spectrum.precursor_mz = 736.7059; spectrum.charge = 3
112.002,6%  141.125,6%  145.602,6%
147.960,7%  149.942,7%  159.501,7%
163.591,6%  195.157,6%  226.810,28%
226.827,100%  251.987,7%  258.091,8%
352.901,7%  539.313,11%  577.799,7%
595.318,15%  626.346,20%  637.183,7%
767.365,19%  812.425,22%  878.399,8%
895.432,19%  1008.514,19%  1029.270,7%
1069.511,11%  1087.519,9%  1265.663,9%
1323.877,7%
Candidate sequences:
1. (tmtpro)-YASWMGSILQGDLGYSR: high, 99%
Modified residues: a TMTpro tag on the N-terminus
Formula: C93[13C]7H151N23[15N]2O29S
Calculated monoisotopic mass: 2207.1006 Da
Mass error: -2.1 ppm
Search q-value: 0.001
Protein's organism: Bdellovibrio bacteriovorus
Measured neutral mass: 2207.096 Da
Residues the ladder does not order: Y1-A2, G6-S7, G11-D12, L13-R17
Peak assignments: b2+ = 539.31; y5+ = 595.32; b3+ = 626.35; y7+ = 767.37; b4+ = 812.43; y8-NH3+ = 878.40; y8+ = 895.43; y9+ = 1008.51; b7-H2O+ = 1069.51; b7+ = 1087.52; y12+ = 1265.66

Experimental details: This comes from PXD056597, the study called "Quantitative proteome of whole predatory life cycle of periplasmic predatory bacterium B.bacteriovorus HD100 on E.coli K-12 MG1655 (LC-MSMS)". Taxon: Bdellovibrio bacteriovorus HD100. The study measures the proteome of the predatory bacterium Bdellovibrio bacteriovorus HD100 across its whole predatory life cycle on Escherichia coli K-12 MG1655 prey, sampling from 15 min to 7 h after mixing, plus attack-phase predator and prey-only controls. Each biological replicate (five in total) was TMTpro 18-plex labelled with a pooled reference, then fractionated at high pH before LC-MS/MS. Cleavage enzyme: trypsin. For these measurements the instrument was Orbitrap Fusion Lumos.